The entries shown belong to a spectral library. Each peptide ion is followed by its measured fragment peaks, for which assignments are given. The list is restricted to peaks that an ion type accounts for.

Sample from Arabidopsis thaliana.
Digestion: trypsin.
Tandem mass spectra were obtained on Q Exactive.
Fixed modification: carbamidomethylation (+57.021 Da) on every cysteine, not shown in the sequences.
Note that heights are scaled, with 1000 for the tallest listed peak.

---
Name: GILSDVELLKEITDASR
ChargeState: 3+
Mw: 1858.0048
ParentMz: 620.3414
data:
  - [431.174, 144, "int SDVE"]
  - [460.251, 62, "y(8)^2"]
  - [573.331, 87, "y(10)^2"]
  - [629.344, 49, "y(11)-NH3^2"]
  - [637.850, 133, "y(11)^2"]
  - [662.338, 173, "y(6)"]
  - [687.383, 220, "y(12)^2"]
  - [744.899, 242, "y(13)^2"]
  - [773.382, 42, "y(7)-H2O"]
  - [779.407, 63, "y(14)-H2O^2"]
  - [788.415, 1000, "y(14)^2"]
  - [791.387, 504, "y(7)"]
  - [835.948, 106, "y(15)-H2O^2"]
  - [844.956, 894, "y(15)^2"]
  - [901.468, 27, "y(8)-H2O"]
  - [919.483, 716, "y(8)"]
  - [1032.568, 583, "y(9)"]
  - [1145.651, 370, "y(10)"]
  - [1274.697, 318, "y(11)"]
Conf.: confident

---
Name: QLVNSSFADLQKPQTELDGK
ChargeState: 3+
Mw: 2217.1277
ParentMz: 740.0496
data:
  - [508.272, 35, "y(9)^2"]
  - [561.289, 44, "y(5)"]
  - [628.851, 92, "y(11)^2"]
  - [662.336, 55, "y(6)"]
  - [721.880, 135, "y(13)^2"]
  - [734.051, 372, "parent-H2O^3"]
  - [795.408, 140, "y(14)^2"]
  - [838.929, 232, "y(15)^2"]
  - [882.444, 283, "y(16)^2"]
  - [887.447, 1000, "y(8)"]
  - [930.954, 123, "y(17)-NH3^2"]
  - [939.464, 375, "y(17)^2"]
  - [944.450, 207, "b(9)-H2O"]
  - [980.483, 77, "y(18)-NH3^2"]
  - [988.999, 420, "y(18)^2"]
  - [1015.542, 229, "y(9)"]
  - [1126.582, 106, "y(10)-NH3"]
  - [1185.584, 75, "b(11)-H2O"]
  - [1371.722, 103, "y(12)"]
  - [1442.747, 196, "y(13)"]
Conf.: confident

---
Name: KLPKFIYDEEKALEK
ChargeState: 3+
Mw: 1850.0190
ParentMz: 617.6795
data:
  - [486.305, 87, "int LPKF"]
  - [537.284, 113, "y(13)^3"]
  - [692.853, 176, "y(11)^2"]
  - [717.411, 66, "y(6)"]
  - [756.901, 126, "y(12)^2"]
  - [764.395, 99, "int PKFIYD"]
  - [796.421, 131, "y(13)-H2O^2"]
  - [805.428, 1000, "y(13)^2"]
  - [846.455, 134, "y(7)"]
  - [861.971, 189, "y(14)^2"]
  - [961.484, 267, "y(8)"]
  - [1124.548, 521, "y(9)"]
  - [1237.627, 265, "y(10)"]
  - [1384.710, 445, "y(11)"]
Conf.: confident